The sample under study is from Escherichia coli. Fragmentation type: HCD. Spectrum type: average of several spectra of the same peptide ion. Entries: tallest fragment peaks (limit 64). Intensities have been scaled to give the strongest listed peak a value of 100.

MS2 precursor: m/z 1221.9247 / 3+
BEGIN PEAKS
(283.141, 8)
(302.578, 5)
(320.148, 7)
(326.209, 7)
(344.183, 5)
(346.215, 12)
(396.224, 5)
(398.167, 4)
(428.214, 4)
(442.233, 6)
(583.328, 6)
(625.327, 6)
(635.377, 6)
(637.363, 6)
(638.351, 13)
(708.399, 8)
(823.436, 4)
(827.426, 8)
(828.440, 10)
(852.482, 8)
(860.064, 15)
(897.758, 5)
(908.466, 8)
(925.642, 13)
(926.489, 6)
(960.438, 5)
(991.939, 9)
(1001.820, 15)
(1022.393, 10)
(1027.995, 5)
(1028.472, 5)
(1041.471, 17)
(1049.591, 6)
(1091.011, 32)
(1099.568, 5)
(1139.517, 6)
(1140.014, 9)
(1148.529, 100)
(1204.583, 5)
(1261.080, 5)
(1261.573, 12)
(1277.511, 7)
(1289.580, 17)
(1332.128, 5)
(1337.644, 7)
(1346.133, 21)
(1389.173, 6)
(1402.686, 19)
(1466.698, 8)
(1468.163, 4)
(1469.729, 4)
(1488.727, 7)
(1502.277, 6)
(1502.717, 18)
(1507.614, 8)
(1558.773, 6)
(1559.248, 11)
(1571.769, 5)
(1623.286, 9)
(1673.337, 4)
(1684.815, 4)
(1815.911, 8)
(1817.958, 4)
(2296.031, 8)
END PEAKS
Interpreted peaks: y3 +TAE = 320.148 | b8 = 1022.393 | b13 = 1507.614 | b17^2 = 991.939 | b18^2 +V = 1041.471 | b19^2 +V = 1091.011 | b20 +D = 2296.031 | b20^2 = 1148.529 | b22^2 +PQ = 1261.080 | b23^2 +G = 1289.580 | b24^2 +I = 1346.133 | b25^2 +I = 1402.686 | b26^2 +Q = 1466.698 | b28^2 +AI = 1558.773 | b29^2 +E = 1623.286 | b20-H2O^2 = 1139.517 | b20-NH3^2 = 1140.014 | b24-NH3^2 = 1337.644 | int PQG = 283.141 | int FVV = 346.215 | int PQGI = 396.224 | int DPQG = 398.167 | int QAIE = 442.233 | int PQGIIQ = 637.363 | b22^2 isotope = 1261.573
Suggested sequence: NFDNMREDEGLADRATFVVDPQGIIQAIEVTAE [probable, 90%]
Elemental formula: C157H247N43O56S | Calculated mass: 3662.7523 Da | Matched intensity: 56% | Backbone bonds with an ion: 14 of 32 | Protein: Alkyl hydroperoxide reductase C (ahpC, P0AE08) | Protein's organism: Escherichia coli | Order taken from the database: N1-D8, E9-D13, R14-F17, P21-Q22, A27-I28, T31-E33